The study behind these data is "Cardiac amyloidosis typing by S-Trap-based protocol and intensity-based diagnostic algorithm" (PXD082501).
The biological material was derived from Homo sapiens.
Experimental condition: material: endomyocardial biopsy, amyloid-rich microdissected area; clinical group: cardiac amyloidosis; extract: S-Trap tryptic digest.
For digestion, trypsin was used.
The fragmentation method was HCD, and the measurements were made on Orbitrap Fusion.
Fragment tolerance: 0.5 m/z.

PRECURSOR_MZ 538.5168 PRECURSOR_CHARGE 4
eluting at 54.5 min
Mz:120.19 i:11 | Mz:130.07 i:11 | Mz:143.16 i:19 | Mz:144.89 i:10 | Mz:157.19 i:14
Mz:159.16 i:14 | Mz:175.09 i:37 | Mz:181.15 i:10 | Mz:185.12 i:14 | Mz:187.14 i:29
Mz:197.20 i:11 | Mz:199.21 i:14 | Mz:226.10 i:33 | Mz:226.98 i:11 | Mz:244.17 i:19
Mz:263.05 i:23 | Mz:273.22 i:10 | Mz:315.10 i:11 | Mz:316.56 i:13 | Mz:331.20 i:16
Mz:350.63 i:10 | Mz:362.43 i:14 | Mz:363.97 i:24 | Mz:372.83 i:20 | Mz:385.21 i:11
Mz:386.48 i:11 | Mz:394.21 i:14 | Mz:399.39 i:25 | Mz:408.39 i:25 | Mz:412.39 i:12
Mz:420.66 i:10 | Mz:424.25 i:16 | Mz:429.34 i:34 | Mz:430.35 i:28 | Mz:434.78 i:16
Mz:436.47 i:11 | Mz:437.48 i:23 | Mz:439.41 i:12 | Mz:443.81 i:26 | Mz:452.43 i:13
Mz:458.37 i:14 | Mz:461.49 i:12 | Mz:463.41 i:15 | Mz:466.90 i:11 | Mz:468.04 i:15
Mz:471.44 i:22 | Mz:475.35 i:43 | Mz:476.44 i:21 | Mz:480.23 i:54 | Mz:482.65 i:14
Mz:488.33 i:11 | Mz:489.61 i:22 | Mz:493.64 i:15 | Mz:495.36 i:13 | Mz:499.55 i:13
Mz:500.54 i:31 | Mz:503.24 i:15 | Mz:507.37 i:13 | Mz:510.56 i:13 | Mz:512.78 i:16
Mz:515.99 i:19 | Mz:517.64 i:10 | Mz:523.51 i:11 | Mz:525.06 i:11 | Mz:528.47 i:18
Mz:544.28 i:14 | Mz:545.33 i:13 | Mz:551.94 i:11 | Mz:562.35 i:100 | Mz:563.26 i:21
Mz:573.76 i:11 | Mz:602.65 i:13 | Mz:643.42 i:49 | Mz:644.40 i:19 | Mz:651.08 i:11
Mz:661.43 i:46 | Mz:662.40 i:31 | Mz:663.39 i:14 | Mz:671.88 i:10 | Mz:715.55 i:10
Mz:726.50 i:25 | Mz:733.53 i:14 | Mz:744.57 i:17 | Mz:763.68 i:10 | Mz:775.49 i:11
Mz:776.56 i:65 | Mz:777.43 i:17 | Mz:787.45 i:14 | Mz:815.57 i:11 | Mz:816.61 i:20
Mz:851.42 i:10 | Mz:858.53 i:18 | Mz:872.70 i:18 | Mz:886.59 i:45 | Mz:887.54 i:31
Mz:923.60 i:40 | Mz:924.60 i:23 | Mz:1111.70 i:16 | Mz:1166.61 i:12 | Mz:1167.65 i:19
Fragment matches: 120.19: imm F, 157.19: y1-H2O, 175.09: y1, 197.20: b2-NH3, 273.22: y2-NH3, 372.83: b8^2+, 408.39: b9^2+, 429.34: b5, 443.81: b10^2+, 475.35: y4, 493.64: b11^2+, 528.47: b6, 562.35: y5, 563.26: y5 M+1, 643.42: b7, 661.43: y6, 726.50: b8-H2O, 744.57: b8, 776.56: y7, 777.43: y7 M+1, 815.57: b9, 858.53: a10, 886.59: b10, 887.54: b10 M+1, 923.60: y8, 924.60: y8 M+1, 1111.70: b13-H2O, 1166.61: y11
Match: RGTGGVDTAAVGSVFDVSNADR
Probability correct: 0.99
Next best: none in contention
PTMs: none
Chemical formula: C88H143N29O34
Bonds covered: 13 of 21
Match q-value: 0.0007
Taxon: Homo sapiens
Stretches of unproven order: R1-G5, G12-V14, N19-D21